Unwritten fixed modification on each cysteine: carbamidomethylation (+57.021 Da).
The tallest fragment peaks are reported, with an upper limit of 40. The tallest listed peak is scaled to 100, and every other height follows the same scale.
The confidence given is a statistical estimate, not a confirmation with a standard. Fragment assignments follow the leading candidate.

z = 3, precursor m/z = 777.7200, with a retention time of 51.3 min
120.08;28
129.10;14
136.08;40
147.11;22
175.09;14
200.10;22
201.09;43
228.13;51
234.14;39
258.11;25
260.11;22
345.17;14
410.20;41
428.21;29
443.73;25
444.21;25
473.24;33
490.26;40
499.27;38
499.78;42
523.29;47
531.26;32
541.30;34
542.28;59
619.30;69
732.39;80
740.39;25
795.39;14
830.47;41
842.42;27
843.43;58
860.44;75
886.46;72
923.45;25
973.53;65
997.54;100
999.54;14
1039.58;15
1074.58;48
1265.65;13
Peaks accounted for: y(1)-H2O (129.10) | y(1) (147.11) | internal AQ (200.10) | b(2) (201.09) | internal LN (228.13) | y(2) (234.14) | internal EQ (258.11) | internal QM (260.11) | y(3)-NH3 (345.17) | b(4)-H2O (410.20) | b(4) (428.21) | y(4)-NH3 (473.24) | y(4) (490.26) | b(5)-H2O (523.29) | b(5) (541.30) | y(5) (619.30) | y(6) (732.39) | b(7) (740.39) | y(7)-NH3 (843.43) | y(7) (860.44) | y(8) (973.53) | y(9) (1074.58)
Sequence: EALNLAQMQ(deam)EQTLQLEQQSK
Confidence in the match: low
Not ruled out: EALNLAQMQEQ(deam)TLQLEQQSK (very low); EALNLAQMQEQTLQLEQQSK picked at isotope +1 (very low); EALNLAQ(deam)MQEQTLQLEQQSK (very low)
Protein match: ATPase family AAA domain-containing protein 3B (ATAD3B, Q5T9A4)
Organism: Homo sapiens
Neutral mass: 2330.138 Da

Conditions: organism=Homo sapiens. Peptides were generated by digestion with trypsin. The technique used to fragment the peptides was HCD.